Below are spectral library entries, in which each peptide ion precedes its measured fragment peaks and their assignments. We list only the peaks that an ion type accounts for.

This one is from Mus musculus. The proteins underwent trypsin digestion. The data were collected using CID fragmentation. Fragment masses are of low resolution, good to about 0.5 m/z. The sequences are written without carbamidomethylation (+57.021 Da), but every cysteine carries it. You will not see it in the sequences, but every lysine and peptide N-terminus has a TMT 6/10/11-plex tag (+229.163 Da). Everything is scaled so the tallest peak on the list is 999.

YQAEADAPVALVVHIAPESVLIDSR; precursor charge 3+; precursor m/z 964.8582
<pre>
m/z 587.9 (112) <b9++>
m/z 623.3 (239) <b10++>
m/z 668.8 (129) <y12++>
m/z 679.7 (92) <b11++>
m/z 718.2 (41) <y13++>
m/z 721.2 (42) <b4+>
m/z 729.3 (182) <b12++>
m/z 778.8 (44) <b13++>
m/z 847.2 (344) <b14++>
m/z 890.3 (55) <b6-NH3+>
m/z 904.2 (999) <b15++>
m/z 907.3 (117) <b6+>
m/z 908.3 (79) <b6+ iso1>
m/z 939.7 (842) <b16++>
m/z 978.2 (150) <b7+>
m/z 979.4 (98) <b7+ iso1>
m/z 993.5 (87) <y19++>
m/z 1015.3 (296) <y9+>
m/z 1086.4 (631) <y10+>
m/z 1087.5 (345) <y10+ iso1>
m/z 1199.6 (231) <y11+>
m/z 1200.6 (123) <y11+ iso1>
m/z 1202.2 (46) <b21++>
m/z 1316.4 (417) <b23++>
m/z 1336.6 (162) <y12+>
m/z 1337.7 (103) <y12+ iso1>
m/z 1435.6 (53) <y13+>
m/z 1457.6 (75) <b12+>
m/z 1458.6 (53) <b12+ iso1>
m/z 1556.7 (96) <b13+>
m/z 1557.6 (86) <b13+ iso1>
</pre>
Probability correct: 0.99

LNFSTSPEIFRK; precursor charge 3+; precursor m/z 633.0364
<pre>
m/z 343.3 (149) <b1+>
m/z 376.3 (217) <y1+>
m/z 396.9 (661) <y4++ or b5++>
m/z 457.4 (157) <b2+>
m/z 627.2 (868) <precursor-H2O+++>
m/z 647.3 (331) <y9++>
m/z 720.9 (206) <y10++>
m/z 761.5 (151) <b11++>
m/z 778.0 (999) <y11++>
m/z 861.4 (177) <b6-H2O+>
m/z 879.3 (211) <b6+>
</pre>
Probability correct: 0.99

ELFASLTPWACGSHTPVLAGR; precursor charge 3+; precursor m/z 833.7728
<pre>
m/z 612.1 (401) <y6+>
m/z 619.1 (154) <b3+>
m/z 713.2 (261) <y7+>
m/z 755.0 (999) <y14++>
m/z 759.2 (122) <b5-H2O+>
m/z 777.1 (180) <b5+>
m/z 805.4 (176) <y15++>
m/z 827.8 (944) <precursor-H2O+++>
m/z 890.3 (143) <b6+>
m/z 894.0 (306) <b14++>
m/z 905.2 (480) <y17++>
m/z 944.4 (329) <b15++>
m/z 991.4 (777) <b7+>
m/z 992.3 (315) <b7+ iso1>
m/z 1134.7 (129) <b19++>
m/z 1154.3 (229) <y11+>
</pre>
Probability correct: 0.99